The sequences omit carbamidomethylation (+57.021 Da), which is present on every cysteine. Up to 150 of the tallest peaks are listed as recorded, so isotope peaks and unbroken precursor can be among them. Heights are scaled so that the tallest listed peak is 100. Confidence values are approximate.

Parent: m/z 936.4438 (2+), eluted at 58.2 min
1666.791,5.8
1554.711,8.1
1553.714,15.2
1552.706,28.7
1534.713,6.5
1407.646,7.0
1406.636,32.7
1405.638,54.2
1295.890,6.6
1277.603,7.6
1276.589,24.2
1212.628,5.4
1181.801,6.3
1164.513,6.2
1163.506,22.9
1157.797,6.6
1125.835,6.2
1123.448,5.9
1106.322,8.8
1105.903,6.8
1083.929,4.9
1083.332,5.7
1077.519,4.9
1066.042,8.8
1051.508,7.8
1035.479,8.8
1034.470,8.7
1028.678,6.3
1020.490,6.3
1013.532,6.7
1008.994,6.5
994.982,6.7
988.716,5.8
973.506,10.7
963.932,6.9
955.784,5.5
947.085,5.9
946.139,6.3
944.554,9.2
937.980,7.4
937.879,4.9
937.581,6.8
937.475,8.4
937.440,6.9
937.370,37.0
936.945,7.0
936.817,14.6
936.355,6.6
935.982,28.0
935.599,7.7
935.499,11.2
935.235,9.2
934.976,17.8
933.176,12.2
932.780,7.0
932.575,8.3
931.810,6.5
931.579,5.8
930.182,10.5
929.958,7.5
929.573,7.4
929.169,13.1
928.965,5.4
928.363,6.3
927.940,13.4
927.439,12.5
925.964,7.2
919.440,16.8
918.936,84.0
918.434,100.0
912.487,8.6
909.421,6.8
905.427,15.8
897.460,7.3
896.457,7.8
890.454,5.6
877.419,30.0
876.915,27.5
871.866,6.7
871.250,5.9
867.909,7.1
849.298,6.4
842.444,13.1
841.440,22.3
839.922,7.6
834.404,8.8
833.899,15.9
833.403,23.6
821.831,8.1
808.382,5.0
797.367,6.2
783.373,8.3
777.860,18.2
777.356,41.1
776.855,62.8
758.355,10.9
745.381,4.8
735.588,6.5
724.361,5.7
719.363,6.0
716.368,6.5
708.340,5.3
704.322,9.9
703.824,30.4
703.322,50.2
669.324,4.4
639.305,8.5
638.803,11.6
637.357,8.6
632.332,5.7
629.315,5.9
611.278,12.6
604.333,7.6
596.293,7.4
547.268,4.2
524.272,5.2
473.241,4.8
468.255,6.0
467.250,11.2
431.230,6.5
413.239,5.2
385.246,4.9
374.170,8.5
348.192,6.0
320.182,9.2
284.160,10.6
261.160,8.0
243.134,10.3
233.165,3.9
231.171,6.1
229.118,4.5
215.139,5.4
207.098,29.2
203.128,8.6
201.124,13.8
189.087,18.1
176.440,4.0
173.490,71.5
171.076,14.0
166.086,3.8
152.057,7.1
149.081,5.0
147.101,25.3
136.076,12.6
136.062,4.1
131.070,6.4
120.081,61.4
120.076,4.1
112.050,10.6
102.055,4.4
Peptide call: LEGLTDEFEELEFLST, 99%
Theoretical neutral mass: 1870.8724 Da
Share of listed intensity explained: 24%
Bond coverage: 11 of 15
From protein: Acidic leucine-rich nuclear phosphoprotein 32 family member A (ANP32A, P39687)
Residues: 34-49
Protein's organism: Homo sapiens
Measured neutral mass: 1870.873 Da
Ions assigned:
| m/z | ion |
|---|---|
| 207.10 | y(2) |
| 320.18 | y(3) |
| 467.25 | y(4) |
| 596.29 | y(5) |
| 243.13 | b(2) |
| 413.24 | b(4) |
| 629.32 | b(6) |
| 758.36 | b(7) |
| 905.43 | b(8) |
| 1034.47 | b(9) |
| 1163.51 | b(10) |
| 1276.59 | b(11) |
| 1405.64 | b(12) |
| 1552.71 | b(13) |
| 102.06 | y(1)-H2O |
| 189.09 | y(2)-H2O |
| 215.14 | a(2) |
| 385.25 | a(4) |
| 927.44 | p-H2O 2+ |
| 348.19 | FLS internal |
| 120.08 | imm(F) |
| 468.26 | y(4) 13C |
| 927.94 | p-H2O 2+ 13C |
| 1035.48 | b(9) 13C |
| 1164.51 | b(10) 13C |
| 1277.60 | b(11) 13C |
| 1406.64 | b(12) 13C |
| 1407.65 | b(12) 13C2 |
| 1553.71 | b(13) 13C |
| 1554.71 | b(13) 13C2 |

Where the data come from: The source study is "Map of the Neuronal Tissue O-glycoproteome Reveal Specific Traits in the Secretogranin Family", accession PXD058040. The sample under study is from Homo sapiens. Conditions of this sample: strain: SH-SY5Y; material: conditioned culture medium (secretome); genotype: wild type; medium: serum-free RPMI. Proteins were cut into peptides with trypsin. Spectra were acquired by HCD fragmentation; the instrument was Orbitrap Fusion.